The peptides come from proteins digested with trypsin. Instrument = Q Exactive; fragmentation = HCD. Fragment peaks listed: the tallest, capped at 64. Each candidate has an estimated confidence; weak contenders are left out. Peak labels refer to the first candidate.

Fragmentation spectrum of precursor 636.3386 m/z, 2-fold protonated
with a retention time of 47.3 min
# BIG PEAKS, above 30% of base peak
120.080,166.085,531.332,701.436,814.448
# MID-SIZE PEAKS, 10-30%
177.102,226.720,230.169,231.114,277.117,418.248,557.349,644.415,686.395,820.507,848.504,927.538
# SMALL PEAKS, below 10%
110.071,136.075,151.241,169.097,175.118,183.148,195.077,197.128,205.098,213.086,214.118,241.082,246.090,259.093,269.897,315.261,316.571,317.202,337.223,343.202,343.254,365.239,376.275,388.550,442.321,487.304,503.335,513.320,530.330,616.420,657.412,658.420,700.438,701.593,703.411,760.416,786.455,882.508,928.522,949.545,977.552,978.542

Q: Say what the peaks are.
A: 166.085 is y(1) +F; 317.202 is b(1) +[TMT6plex]-S; 418.248 is b(2) +T; 531.332 is b(3) +L; 644.415 is b(4) +L; 701.436 is b(5) +G; 848.504 is b(6) +F; 977.552 is b(7) +E; 277.117 is y(2)-H2O; 513.320 is b(3)-H2O; 503.335 is a(3); 616.420 is a(4); 820.507 is a(6); 949.545 is a(7); 177.102 is int. GF-CO; 205.098 is int. GF; 241.082 is int. EE-H2O; 259.093 is int. EE; 120.080 is immonium F; 230.169 is intact tag; 978.542 is b(7) 13C

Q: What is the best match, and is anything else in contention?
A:
#1 [TMT6plex]-STLLGFEEF (0.99)

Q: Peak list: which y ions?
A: y1.

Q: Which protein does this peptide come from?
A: PYK10-binding protein 1 (PBP1, O04314), residues 208 to 216 (not unique: other genes encoding it, 4).

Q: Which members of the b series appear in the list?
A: b1, b2, b3, b4, b5, b6 and b7.

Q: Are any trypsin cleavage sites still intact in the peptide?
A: No, none.